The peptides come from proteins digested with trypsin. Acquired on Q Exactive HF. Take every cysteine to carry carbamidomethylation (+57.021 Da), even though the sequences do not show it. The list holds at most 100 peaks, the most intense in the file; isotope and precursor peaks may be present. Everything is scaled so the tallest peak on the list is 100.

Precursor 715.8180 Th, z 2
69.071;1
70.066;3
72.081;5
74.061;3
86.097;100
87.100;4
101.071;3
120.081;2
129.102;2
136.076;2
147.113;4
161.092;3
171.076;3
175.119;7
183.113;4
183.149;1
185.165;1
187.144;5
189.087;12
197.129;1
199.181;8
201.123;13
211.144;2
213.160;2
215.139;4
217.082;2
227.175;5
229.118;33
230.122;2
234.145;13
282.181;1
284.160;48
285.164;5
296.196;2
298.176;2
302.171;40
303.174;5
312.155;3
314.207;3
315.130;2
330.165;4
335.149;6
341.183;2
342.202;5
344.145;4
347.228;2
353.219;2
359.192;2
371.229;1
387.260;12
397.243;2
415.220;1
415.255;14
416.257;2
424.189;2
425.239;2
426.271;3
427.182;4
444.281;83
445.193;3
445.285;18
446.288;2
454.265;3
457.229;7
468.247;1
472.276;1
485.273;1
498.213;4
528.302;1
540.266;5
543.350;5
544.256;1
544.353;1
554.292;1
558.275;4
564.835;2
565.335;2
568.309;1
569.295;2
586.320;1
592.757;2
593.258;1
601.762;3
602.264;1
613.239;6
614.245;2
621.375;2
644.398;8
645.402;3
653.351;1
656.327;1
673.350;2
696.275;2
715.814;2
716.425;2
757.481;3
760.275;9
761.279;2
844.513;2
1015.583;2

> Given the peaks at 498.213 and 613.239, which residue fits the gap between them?
Peak-to-peak difference 115.026; matches aspartate (D), residue mass 115.027.

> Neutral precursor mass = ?
1429.621 Da, found by subtracting 1.00728 from the m/z and multiplying the difference by 2.

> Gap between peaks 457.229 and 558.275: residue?
Spacing 101.046 -> threonine (T), residue mass 101.048.

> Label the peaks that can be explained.
74.061,imm(T)
86.097,imm(L/I)
87.100,imm(L/I) 13C
136.076,imm(Y)
175.119,y1+
201.123,a2+
229.118,b2+
230.122,b2+ 13C
312.155,int(LDT-H2O)
314.207,a3+
330.165,int(LDT)
335.149,y2+
342.202,b3+
344.145,int(DLD)
445.193,int(DLDT)
457.229,b4+
498.213,y3+
540.266,b5-H2O+
558.275,b5+
592.757,y9-H2O++
593.258,y9-H2O++ 13C
601.762,y9++
602.264,y9++ 13C
613.239,y4+
614.245,y4+ 13C
653.351,b6-H2O+
696.275,y5-CH4SO+
715.814,p++
760.275,y5+
761.279,y5+ 13C

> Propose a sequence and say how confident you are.
1. IDLDTIM[Oxidation]DYCR (0.99)
Apparently also in the isolation window: TSLIGNSITVPISK, charge 2, m/z 715.42; its peaks: y1+ 147.113, b2+ 189.087, y2+ 234.145, b3+ 302.171, y3+ 347.228, b4+ 415.255, y4+ 444.281, b5+ 472.276, y5+ 543.350, b6+ 586.320, y6+ 644.398, b7+ 673.350, y7+ 757.481, y8+ 844.513, y10+ 1015.583